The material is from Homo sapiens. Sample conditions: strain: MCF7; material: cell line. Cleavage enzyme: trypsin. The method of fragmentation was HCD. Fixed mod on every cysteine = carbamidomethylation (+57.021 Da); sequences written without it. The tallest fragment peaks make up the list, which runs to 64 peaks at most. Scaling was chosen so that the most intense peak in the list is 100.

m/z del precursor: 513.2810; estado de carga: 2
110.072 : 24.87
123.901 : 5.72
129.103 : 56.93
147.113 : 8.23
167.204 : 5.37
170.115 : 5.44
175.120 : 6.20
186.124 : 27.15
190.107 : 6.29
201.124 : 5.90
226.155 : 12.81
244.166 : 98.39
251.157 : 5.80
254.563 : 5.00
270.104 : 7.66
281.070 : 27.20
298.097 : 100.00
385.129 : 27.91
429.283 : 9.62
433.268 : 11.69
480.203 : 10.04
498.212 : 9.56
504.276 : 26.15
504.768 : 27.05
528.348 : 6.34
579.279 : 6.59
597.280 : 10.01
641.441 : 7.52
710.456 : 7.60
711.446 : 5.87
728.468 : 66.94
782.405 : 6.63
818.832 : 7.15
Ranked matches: {"CHSLVGKPK": "almost certain, 99%"}
Modified residues: only the fixed ones
Formula: C44H76N14O12S
Monoisotopic mass: 1024.5488 Da
Precursor error: -1.3 ppm
Bond coverage: 7 of 8
Protein match: Caspase-6 (CASP6, P55212)
Organism: Homo sapiens
Observed mass: 1024.547 Da
Order taken from the database: G6-K7
Explained peaks:
110.072  Imm-H
129.103  y1-H2O
147.113  y1
186.124  internal GK
201.124  internal SL
226.155  y2-H2O
244.166  y2
270.104  a2
298.097  b2
385.129  b3
429.283  y4
433.268  y8 2+
480.203  b4-H2O
498.212  b4
504.276  precursor-H2O 2+
504.768  precursor-NH3 2+
528.348  y5
579.279  b5-H2O
597.280  b5
641.441  y6
710.456  y7-H2O
711.446  y7-NH3
728.468  y7
782.405  b7